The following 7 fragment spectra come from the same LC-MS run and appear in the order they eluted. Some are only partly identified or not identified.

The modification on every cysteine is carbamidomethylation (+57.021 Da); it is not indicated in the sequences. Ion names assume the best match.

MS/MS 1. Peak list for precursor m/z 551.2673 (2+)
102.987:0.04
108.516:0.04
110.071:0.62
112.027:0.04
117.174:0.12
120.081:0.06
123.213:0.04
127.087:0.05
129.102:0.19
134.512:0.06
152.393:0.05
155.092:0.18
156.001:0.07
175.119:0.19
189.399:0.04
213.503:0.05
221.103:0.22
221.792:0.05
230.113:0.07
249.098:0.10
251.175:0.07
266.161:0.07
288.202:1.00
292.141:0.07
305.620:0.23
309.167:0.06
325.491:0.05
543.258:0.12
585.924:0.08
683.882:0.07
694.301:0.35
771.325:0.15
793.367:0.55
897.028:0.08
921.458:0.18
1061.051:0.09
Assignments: {"175.119": "y1 +R", "288.202": "y2 +L", "694.301": "y5 +CMD", "793.367": "y6 +V", "110.071": "H immonium"}
Candidate peptides:
- HK(ac)VCMDLR isolated at M+1 (highly likely, 95%)

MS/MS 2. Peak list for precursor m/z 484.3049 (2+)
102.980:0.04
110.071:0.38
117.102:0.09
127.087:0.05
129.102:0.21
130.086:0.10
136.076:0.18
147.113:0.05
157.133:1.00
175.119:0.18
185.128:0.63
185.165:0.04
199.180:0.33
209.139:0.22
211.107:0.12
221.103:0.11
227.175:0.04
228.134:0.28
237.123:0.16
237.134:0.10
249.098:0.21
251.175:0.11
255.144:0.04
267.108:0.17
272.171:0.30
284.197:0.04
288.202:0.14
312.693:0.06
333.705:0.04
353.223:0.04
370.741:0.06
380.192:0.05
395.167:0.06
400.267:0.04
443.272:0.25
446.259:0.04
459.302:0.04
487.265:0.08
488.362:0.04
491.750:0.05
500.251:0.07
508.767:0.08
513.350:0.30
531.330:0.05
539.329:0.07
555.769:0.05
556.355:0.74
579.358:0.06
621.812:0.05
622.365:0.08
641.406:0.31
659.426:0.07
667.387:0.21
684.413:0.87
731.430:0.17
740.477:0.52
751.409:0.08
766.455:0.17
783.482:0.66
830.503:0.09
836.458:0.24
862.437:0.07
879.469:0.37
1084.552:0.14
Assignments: {"175.119": "y1 +R", "272.171": "y2 +P", "443.272": "y3 +K(carb)", "556.355": "y4 +L", "684.413": "y5 +Q", "783.482": "y6 +V", "185.128": "b2 +AI", "284.197": "b3 +V", "255.144": "y2-NH3", "539.329": "y4-NH3", "667.387": "y5-NH3", "766.455": "y6-NH3", "157.133": "a2", "228.134": "internal-VQ"}
Candidate peptides:
- AIVQLK(carb)PR (highly likely, 90%)

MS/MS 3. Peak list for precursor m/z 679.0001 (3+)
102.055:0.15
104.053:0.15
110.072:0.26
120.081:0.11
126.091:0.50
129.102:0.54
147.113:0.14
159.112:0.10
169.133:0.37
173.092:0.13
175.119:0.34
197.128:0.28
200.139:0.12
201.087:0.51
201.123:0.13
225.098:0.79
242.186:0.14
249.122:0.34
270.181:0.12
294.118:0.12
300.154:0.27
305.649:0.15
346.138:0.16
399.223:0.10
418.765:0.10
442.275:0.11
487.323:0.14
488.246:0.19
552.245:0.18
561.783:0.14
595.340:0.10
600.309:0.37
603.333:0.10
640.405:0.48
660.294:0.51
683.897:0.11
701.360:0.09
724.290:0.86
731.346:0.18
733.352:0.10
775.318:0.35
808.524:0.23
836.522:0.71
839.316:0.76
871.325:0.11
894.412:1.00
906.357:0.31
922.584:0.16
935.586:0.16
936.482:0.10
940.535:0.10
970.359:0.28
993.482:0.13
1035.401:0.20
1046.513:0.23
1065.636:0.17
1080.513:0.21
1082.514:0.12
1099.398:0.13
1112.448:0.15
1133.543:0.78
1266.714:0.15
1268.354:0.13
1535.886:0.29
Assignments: {"175.119": "y1 +R", "552.245": "y4 +EM(ox)T", "724.290": "y6 +GD", "839.316": "y7 +D", "970.359": "y8 +M", "1099.398": "y9 +E", "242.186": "b2 +IK", "640.405": "b5 +VEK(ac)", "836.522": "b7 +PV", "418.765": "b7++", "935.586": "b8 +V", "488.246": "y4-CH4SO", "660.294": "y6-CH4SO", "775.318": "y7-CH4SO", "906.357": "y8-CH4SO", "1035.401": "y9-CH4SO", "808.524": "a7", "399.223": "internal-VEK(ac)", "102.055": "E immonium", "104.053": "M immonium", "126.091": "K(ac)-NH3 immonium"}
Candidate peptides:
- IKVEK(ac)PVVEMDGDEM(ox)TR isolated at M+1 (almost certain, 99%)

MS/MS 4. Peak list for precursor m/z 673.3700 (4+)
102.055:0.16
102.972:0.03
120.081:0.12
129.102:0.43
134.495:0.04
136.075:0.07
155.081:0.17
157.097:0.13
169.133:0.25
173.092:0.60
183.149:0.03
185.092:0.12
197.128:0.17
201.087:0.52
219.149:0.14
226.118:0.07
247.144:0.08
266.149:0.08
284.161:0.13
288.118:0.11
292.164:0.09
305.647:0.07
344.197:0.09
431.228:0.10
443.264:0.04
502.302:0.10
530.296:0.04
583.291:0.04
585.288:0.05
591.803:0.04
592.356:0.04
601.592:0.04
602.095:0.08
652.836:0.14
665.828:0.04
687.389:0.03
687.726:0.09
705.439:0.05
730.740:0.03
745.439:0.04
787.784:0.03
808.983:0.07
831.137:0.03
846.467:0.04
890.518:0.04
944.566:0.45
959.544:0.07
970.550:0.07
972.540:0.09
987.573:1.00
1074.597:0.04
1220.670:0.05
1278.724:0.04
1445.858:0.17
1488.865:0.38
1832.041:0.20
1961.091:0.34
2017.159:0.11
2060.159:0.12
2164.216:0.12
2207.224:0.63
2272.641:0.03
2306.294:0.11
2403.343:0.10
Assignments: {"247.144": "y3++ +K(carb)FR", "592.356": "y4 +V", "705.439": "y5 +I", "890.518": "y7 +GQ", "987.573": "y8 +P", "1278.724": "y10 +YK", "1488.865": "y12 +PI", "808.983": "y13++ +K", "1961.091": "y16 +QTD", "2060.159": "y17 +V", "687.389": "y17+++", "2207.224": "y18 +F", "2306.294": "y19 +V", "2403.343": "y20 +P", "601.592": "y20++++", "201.087": "b2 +AE", "288.118": "b3 +S", "970.550": "y8-NH3", "972.540": "y16-NH3++", "173.092": "a2", "155.081": "internal-PG", "157.097": "internal-SP-CO", "169.133": "internal-PV-CO", "185.092": "internal-SP", "197.128": "internal-PV", "266.149": "internal-SPV-H2O", "284.161": "internal-SPV", "292.164": "internal-YK", "344.197": "internal-PVF", "431.228": "internal-SPVF", "443.264": "internal-PVFV", "502.302": "internal-KPIY", "102.055": "E immonium", "120.081": "F immonium", "136.075": "Y immonium"}
Candidate peptides:
- AESPVFVQTDKPIYKPGQIVK(carb)FR (highly likely, 85%)
- anything else (less likely, 15%)

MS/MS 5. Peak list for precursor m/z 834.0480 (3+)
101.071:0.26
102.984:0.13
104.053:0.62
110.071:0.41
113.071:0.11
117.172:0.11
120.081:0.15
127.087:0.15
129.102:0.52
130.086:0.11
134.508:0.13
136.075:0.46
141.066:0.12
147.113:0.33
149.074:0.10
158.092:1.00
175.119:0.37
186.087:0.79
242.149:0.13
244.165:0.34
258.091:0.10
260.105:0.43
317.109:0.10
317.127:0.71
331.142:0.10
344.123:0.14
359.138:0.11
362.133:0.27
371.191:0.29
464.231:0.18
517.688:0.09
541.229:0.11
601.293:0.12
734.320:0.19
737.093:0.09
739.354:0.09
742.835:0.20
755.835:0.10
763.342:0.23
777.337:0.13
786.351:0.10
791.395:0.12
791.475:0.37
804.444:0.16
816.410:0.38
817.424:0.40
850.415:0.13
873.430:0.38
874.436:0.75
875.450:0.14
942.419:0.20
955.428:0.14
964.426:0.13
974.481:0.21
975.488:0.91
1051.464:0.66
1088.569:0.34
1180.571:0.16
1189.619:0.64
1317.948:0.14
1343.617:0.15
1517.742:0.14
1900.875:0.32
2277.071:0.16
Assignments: {"147.113": "y1 +K", "464.231": "y3 +WM", "601.293": "y4 +H", "964.426": "y7 +DFT", "1051.464": "y8 +S", "186.087": "b2 +NA", "317.127": "b3 +M", "129.102": "y1-H2O", "130.086": "y1-NH3", "158.092": "a2", "317.109": "internal-SDN", "331.142": "internal-AMQ", "101.071": "Q immonium", "104.053": "M immonium", "110.071": "H immonium", "120.081": "F immonium", "136.075": "Y immonium"}
Candidate peptides:
- NAMQIQSDNLYK(ac)SDFTHWMK isolated at M+1 (about even, 55%)
- NAMQIQSDN(deam)LYK(ac)SDFTHWMK (less likely, 20%)
- NAMQ(deam)IQSDNLYK(ac)SDFTHWMK (less likely, 5%)
- NAMQIQ(deam)SDNLYK(ac)SDFTHWMK (less likely, 5%)
The extra dalton could be deamidation or an isotope peak.

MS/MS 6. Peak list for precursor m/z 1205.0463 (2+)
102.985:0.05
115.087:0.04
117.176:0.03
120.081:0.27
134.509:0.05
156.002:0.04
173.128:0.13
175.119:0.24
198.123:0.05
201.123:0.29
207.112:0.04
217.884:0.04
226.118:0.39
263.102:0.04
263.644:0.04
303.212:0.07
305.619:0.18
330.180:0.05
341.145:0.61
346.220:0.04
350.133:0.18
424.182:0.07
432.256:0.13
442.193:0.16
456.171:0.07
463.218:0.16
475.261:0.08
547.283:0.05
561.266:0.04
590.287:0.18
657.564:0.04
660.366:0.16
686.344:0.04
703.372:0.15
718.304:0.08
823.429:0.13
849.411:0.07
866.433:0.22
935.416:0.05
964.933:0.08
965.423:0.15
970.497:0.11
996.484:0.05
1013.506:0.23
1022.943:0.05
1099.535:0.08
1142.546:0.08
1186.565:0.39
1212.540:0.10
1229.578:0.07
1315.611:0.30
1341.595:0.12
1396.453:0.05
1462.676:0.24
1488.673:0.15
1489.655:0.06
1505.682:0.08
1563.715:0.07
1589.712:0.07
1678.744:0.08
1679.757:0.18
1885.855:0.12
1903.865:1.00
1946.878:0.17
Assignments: -
Candidate peptides: unknown

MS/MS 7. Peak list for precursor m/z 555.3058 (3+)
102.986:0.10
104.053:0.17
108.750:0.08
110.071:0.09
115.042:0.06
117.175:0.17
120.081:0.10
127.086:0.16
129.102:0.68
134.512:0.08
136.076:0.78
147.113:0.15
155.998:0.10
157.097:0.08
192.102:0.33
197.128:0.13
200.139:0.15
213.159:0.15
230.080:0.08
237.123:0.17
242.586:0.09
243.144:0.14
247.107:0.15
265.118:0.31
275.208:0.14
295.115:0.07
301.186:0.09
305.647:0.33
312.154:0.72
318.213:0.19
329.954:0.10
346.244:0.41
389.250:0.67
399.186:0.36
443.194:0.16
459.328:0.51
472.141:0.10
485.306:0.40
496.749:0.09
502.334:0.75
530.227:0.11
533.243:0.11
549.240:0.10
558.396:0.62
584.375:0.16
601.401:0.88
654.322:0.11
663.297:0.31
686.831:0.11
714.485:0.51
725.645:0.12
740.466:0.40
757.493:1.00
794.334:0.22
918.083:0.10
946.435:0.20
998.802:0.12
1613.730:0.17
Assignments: {"147.113": "y1 +K", "318.213": "y2 +K(carb)", "389.250": "y3 +A", "502.334": "y4 +L", "601.401": "y5 +V", "757.493": "y7 +GV", "265.118": "b2 +YT", "663.297": "b6", "794.334": "b7 +M", "129.102": "y1-H2O", "301.186": "y2-NH3", "485.306": "y4-NH3", "584.375": "y5-NH3", "740.466": "y7-NH3", "247.107": "b2-H2O", "946.435": "b9-H2O", "237.123": "a2", "157.097": "internal-GV", "197.128": "internal-PV", "213.159": "internal-VL", "243.144": "internal-AK(carb)", "312.154": "internal-PVD", "399.186": "internal-SPVD", "443.194": "internal-PVDM", "104.053": "M immonium", "136.076": "Y immonium"}
Candidate peptides:
- YTSPVDMLGVVLAK(carb)K (highly likely, 90%)

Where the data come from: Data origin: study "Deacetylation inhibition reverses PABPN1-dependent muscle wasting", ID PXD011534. The sample was prepared from Mus musculus. Sample conditions: genotype: PABPN1 knockdown (shRNA); extract: acetyl-lysine peptide enrichment. Proteins were subjected to digestion with trypsin. Data acquired on Q Exactive.